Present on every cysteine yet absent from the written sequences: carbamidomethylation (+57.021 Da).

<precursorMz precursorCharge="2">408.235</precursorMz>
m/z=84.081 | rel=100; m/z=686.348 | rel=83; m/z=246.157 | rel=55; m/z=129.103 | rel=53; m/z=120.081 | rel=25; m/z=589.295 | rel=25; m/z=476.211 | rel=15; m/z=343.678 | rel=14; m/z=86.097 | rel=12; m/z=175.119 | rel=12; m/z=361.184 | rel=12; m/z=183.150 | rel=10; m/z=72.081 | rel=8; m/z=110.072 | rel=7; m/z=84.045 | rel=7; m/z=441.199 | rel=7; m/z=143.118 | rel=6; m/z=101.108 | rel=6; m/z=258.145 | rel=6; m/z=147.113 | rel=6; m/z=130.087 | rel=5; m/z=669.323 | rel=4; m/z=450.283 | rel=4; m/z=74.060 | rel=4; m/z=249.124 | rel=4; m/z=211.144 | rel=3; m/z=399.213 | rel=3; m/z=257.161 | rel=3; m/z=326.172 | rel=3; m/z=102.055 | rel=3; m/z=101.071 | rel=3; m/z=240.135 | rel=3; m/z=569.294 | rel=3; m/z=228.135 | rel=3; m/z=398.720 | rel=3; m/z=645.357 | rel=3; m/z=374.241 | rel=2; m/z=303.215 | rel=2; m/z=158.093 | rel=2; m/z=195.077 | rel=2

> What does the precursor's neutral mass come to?
Mass (neutral) 814.455 Da, computed as (m/z − 1.00728) × 2.

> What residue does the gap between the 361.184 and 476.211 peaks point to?
Here the gap is 115.027, a match for asparagine (N) with deamidation with its residue mass of 115.027.

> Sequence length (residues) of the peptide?
A total of 7 residues.

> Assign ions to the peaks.
y1 +R (175.119) | y2 +A (246.157) | y3 +N[+0.9840] (361.184) | y4 +N[+0.9840] (476.211) | y5 +L (589.295) | y1-NH3 (158.093) | imm. L/I (86.097)

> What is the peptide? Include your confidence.
ILLN[+0.9840]N[+0.9840]AR (secure, 99%)